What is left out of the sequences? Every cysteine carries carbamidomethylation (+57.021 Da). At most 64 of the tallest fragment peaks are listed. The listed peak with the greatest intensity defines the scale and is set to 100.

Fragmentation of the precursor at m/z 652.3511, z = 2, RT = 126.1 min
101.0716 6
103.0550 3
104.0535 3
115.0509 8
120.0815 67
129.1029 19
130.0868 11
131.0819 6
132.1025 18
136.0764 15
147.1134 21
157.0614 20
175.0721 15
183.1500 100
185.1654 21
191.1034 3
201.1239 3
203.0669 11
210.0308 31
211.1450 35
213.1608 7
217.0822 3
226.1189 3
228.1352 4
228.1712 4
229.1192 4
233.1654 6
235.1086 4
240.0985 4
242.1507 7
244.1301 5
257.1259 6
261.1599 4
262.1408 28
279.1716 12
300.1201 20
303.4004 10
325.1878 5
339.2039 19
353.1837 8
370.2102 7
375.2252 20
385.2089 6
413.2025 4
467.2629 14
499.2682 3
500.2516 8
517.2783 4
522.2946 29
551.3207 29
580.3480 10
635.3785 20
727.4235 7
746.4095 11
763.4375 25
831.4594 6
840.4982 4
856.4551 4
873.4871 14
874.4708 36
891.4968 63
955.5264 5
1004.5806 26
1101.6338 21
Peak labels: 183.1500 = internal PI-CO | 120.0815 = imm F | 891.4968 = y7 | 874.4708 = y7-NH3 | 211.1450 = internal PI | 551.3207 = y9++ | 522.2946 = y4 | 262.1408 = y2 | 1004.5806 = y8 | 763.4375 = y6 | 1101.6338 = y9 | 147.1134 = y1 | 375.2252 = y3 | 635.3785 = y5 | 300.1201 = b3 | 129.1029 = y1-H2O | 339.2039 = internal PIQ | 175.0721 = a2 | 467.2629 = internal PIQQ | 873.4871 = y7-H2O | 203.0669 = b2 | 746.4095 = y6-NH3 | 130.0868 = y1-NH3 | 580.3480 = internal PIQQL | 370.2102 = internal IQQ | 242.1507 = internal IQ | 257.1259 = internal QQ | 101.0716 = imm Q | 385.2089 = a4 | 233.1654 = internal LF-CO | 244.1301 = y2-H2O | 413.2025 = b4 | 261.1599 = internal LF | 229.1192 = internal LD | 517.2783 = internal QQLF | 201.1239 = internal LD-CO
Matches:
- SDPIQQLFLDK: near certain
Precursor error: +4.4 ppm | Share of listed intensity explained: 76% | Backbone bonds with an ion: 9 of 10 | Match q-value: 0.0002 | Protein's organism: Drosophila melanogaster | Precursor neutral mass: 1302.688 Da | Termini: one end was not made by the enzyme | Stretches of unproven order: S1-D2

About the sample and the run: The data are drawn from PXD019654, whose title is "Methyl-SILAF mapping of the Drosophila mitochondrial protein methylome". The sample originates from Drosophila melanogaster. The digest was prepared with trypsin. The technique used to fragment the peptides was HCD.